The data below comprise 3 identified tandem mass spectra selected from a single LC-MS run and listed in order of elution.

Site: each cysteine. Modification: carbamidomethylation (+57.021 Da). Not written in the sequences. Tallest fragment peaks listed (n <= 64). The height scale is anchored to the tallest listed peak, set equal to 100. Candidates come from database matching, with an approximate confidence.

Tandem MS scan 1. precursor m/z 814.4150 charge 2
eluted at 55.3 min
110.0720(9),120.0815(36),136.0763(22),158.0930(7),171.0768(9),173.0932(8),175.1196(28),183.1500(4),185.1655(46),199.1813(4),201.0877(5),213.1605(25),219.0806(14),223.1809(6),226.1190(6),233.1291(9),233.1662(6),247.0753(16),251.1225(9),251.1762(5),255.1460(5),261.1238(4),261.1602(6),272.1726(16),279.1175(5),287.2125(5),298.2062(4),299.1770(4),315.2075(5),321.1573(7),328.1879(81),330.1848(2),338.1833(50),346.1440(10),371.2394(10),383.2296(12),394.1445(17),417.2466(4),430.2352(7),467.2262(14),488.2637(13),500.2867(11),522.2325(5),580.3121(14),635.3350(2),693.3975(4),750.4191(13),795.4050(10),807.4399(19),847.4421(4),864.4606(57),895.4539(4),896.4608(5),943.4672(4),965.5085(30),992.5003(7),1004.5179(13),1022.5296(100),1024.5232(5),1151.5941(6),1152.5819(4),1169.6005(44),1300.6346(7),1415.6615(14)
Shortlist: {"IVDMFGTGGGLLEYR": "high"}
Mods: none; Precursor error: +4.8 ppm; Cleavages seen: 13 of 14
Ions assigned:
imm(F)	120.08
imm(Y)	136.08
y1-NH3	158.09
y1	175.12
a2	185.17
b2	213.16
internal-DM-CO	219.08
internal-DM	247.08
internal-MF-CO	251.12
internal-MF	279.12
y2-NH3	321.16
b3	328.19
y2	338.18
internal-VDM	346.14
internal-DMF	394.14
y3	467.23
y4	580.31
y5	693.40
y6	750.42
y7	807.44
y8-NH3	847.44
y8	864.46
y9	965.51
y10-H2O	1004.52
y10	1022.53
y11-H2O	1151.59
y11-NH3	1152.58
y11	1169.60
y12	1300.63
y13	1415.66

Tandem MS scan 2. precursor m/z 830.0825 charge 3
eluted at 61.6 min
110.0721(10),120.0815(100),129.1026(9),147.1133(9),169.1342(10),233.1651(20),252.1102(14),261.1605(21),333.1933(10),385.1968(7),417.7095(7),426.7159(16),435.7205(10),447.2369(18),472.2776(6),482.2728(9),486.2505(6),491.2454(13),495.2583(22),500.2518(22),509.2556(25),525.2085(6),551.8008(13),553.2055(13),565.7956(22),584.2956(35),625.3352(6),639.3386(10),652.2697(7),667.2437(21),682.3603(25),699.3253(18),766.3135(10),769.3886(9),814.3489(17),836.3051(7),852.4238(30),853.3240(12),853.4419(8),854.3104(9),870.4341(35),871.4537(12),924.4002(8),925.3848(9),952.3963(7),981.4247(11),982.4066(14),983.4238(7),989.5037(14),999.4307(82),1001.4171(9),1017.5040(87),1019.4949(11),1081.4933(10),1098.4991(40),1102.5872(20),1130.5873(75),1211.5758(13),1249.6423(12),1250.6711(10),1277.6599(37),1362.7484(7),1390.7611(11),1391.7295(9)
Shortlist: {"PVERAESTFLFLVGQDDHNWK": "high"}
Mods: none; Precursor error: +3.0 ppm; Cleavages seen: 15 of 20
Ions assigned:
imm(H)	110.07
imm(F)	120.08
y1-H2O	129.10
y1	147.11
a2	169.13
internal-FL-CO	233.17
internal-HN	252.11
internal-FL	261.16
y2	333.19
b7(2+)	385.20
b8-H2O(2+)	426.72
b8(2+)	435.72
y3	447.24
b4	482.27
b9-H2O(2+)	500.25
b9(2+)	509.26
b10(2+)	565.80
y4	584.30
b6	682.36
y5	699.33
b7	769.39
y6	814.35
b8-H2O	852.42
b8	870.43
y7-H2O	924.40
y7-NH3	925.38
y8-H2O	981.42
y8-NH3	982.41
a9	989.50
y8	999.43
b9	1017.50
y9	1098.50
a10	1102.59
b10	1130.59
y10	1211.58
b11	1277.66

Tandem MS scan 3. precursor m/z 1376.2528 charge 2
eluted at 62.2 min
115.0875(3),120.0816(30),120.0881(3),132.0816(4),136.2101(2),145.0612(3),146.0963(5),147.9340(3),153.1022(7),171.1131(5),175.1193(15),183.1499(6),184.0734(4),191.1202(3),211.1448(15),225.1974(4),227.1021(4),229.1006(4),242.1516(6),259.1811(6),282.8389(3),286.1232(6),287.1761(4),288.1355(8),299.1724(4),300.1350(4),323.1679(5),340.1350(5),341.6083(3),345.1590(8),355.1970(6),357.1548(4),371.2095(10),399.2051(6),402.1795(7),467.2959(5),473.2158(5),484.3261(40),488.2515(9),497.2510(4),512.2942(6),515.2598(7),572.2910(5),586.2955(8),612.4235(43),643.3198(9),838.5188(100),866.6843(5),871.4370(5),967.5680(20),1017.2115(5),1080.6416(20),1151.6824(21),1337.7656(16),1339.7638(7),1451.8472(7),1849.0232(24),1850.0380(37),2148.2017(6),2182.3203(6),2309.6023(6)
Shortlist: {"ALGGSFAGLEPMGLLWALEPEKPLVR": "fairly high"}
Mods: none; Precursor error: +2.9 ppm; Cleavages seen: 11 of 25
Ions assigned:
imm(F)	120.08
internal-GS	145.06
internal-LG	171.11
y1	175.12
internal-PL-CO	183.15
internal-PL	211.14
internal-EP	227.10
internal-PM	229.10
b3	242.15
internal-PMG	286.12
b4	299.17
internal-PEK	355.20
internal-LWA	371.21
internal-PMGL	399.21
y4-NH3	467.30
y4	484.33
internal-PMGLL	512.29
b6-H2O	515.26
b7-H2O	586.30
y5	612.42
b8-H2O	643.32
y7	838.52
y8	967.57
y9	1080.64
y10	1151.68
y11	1337.77
y19	2148.20

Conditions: The material is from Homo sapiens. Fragmentation was done with HCD.